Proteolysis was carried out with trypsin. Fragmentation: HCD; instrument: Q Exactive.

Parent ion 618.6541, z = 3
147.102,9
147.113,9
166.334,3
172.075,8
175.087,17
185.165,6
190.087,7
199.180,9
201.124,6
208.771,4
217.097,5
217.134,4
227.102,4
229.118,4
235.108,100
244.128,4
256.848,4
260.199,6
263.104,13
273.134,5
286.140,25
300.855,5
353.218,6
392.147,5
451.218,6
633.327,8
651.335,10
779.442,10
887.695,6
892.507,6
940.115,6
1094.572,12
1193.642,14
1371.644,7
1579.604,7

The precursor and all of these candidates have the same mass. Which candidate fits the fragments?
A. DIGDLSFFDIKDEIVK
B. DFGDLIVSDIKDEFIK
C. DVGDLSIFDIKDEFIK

Option: B; peptide: DFGDLIVSDIKDEFIK.

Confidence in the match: 0.99
Assignments: 147.113 y1 | 201.124 int. DL-CO | 229.118 int. DL | 235.108 a2 | 244.128 int. KD | 260.199 y2 | 263.104 b2 | 286.140 int. GDL | 392.147 int. DEF | 633.327 y5-H2O | 651.335 y5 | 779.442 y6 | 892.507 y7 | 1094.572 y9 | 1193.642 y10